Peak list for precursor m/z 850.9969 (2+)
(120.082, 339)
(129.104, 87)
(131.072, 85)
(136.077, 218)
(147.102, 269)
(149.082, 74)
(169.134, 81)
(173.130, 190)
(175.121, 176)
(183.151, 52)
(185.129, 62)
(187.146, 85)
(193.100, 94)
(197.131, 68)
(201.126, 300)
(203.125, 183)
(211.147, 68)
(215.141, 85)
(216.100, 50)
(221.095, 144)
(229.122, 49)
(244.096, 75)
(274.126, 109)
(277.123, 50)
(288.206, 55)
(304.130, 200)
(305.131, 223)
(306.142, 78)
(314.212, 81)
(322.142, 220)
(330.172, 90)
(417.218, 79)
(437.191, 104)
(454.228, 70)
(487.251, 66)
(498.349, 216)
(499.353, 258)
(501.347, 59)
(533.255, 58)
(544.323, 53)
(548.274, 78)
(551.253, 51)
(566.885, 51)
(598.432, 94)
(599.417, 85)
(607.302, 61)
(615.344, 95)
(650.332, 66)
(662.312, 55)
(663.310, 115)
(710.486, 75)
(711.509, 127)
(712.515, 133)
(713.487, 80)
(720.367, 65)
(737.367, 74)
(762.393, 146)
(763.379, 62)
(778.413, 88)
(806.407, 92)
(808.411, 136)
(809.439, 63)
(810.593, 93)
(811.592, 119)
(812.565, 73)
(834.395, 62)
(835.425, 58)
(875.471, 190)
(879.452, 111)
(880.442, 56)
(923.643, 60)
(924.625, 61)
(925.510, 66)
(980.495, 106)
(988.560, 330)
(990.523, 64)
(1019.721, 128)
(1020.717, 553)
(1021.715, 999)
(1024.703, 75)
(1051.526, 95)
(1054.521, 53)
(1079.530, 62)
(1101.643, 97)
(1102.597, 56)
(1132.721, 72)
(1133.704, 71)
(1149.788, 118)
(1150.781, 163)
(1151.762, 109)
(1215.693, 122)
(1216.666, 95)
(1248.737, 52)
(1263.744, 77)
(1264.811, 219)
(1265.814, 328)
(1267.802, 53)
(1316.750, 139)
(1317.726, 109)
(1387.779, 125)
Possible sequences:
#1 TVIATNILLVDEIMR [99%]
Modifications: none | Formula: C75H133N19O23S | Backbone bonds with an ion: 9 of 14 | Neutral mass: 1699.979 Da | Cleavage: one end was not made by the enzyme | Residues whose order the peaks leave open: T1-V2, V10-M14
Ion assignments: 175.121: y1 | 762.393: y6 | 875.471: y7 | 988.560: y8 | 1101.643: y9 | 1215.693: y10 | 1316.750: y11 | 1387.779: y12 | 201.126: b2 | 314.212: b3 | 173.130: a2

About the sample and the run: The sample was taken from Homo sapiens. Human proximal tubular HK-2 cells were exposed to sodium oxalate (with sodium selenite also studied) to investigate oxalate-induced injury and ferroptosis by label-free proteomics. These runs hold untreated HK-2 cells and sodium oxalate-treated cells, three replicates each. Conditions of this sample: strain: HK-2; material: cells. enzyme=trypsin. For these measurements the instrument was Q Exactive and fragmentation was done by HCD.